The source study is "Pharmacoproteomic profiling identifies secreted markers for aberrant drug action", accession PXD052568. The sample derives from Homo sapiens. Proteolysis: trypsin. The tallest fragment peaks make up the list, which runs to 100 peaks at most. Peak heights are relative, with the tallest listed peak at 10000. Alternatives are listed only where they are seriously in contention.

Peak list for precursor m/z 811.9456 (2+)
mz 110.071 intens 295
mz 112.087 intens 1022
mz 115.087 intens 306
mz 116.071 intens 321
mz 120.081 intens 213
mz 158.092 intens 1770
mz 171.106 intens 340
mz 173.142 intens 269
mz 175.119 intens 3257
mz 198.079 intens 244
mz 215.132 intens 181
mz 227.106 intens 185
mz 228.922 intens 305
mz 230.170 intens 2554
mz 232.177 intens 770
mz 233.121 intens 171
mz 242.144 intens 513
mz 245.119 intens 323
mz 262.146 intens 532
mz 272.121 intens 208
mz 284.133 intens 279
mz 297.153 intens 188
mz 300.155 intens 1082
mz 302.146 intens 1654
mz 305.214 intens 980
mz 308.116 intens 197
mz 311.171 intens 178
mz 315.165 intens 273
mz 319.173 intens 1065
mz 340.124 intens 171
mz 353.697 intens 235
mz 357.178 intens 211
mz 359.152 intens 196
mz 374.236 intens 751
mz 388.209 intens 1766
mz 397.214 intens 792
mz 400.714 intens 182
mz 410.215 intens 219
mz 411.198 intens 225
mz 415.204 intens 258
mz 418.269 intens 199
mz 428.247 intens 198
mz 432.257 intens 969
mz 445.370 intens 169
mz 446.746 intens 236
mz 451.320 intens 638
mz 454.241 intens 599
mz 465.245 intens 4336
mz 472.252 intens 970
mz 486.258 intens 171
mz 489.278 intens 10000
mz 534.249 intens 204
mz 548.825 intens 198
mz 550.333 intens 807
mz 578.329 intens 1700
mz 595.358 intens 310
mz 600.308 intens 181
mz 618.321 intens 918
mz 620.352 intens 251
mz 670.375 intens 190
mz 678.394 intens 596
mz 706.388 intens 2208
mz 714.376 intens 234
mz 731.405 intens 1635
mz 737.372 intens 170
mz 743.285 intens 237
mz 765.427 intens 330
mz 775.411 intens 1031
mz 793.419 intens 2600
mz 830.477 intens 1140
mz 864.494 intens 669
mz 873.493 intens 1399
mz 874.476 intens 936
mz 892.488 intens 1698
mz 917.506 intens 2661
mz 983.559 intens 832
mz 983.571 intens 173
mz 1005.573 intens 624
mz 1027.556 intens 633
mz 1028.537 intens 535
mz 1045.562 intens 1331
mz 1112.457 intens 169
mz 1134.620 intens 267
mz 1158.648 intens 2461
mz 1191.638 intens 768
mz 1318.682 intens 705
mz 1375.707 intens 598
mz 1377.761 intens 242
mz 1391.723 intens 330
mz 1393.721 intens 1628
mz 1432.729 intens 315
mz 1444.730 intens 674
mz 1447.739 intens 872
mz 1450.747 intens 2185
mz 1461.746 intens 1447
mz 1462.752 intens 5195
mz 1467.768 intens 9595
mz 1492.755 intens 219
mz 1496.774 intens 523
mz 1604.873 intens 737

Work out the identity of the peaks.
175.119 [y1]; 319.173 [y3]; 432.257 [y4]; 489.278 [y5]; 618.321 [y6]; 731.405 [y7]; 830.477 [y8]; 917.506 [y9]; 1045.562 [y10]; 1158.648 [y11]; 465.245 [b1]; 578.329 [b2]; 706.388 [b3]; 793.419 [b4]; 892.488 [b5]; 1005.573 [b6]; 1134.620 [b7]; 1191.638 [b8]; 158.092 [y1-NH3]; 302.146 [y3-NH3]; 472.252 [y5-NH3]; 600.308 [y6-H2O]; 714.376 [y7-NH3]; 1027.556 [y10-H2O]; 1028.537 [y10-NH3]; 775.411 [b4-H2O]; 874.476 [b5-H2O]; 550.333 [a2]; 678.394 [a3]; 765.427 [a4]; 864.494 [a5]; 297.153 [internal QSV-H2O]; 300.155 [internal LEG]; 315.165 [internal QSV]; 357.178 [internal EGLG]; 112.087 [imm. R-NH3]; 305.214 [cleaved tag]

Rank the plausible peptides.
(+304.21)-C(+57.02)LQSVLEGLGSR
Estimated confidence: 99%

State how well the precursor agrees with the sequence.
A theoretical m/z of 811.9464 puts the error at -1.0 ppm.

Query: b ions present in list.
b1, b2, b3, b4, b5, b6, b7 and b8.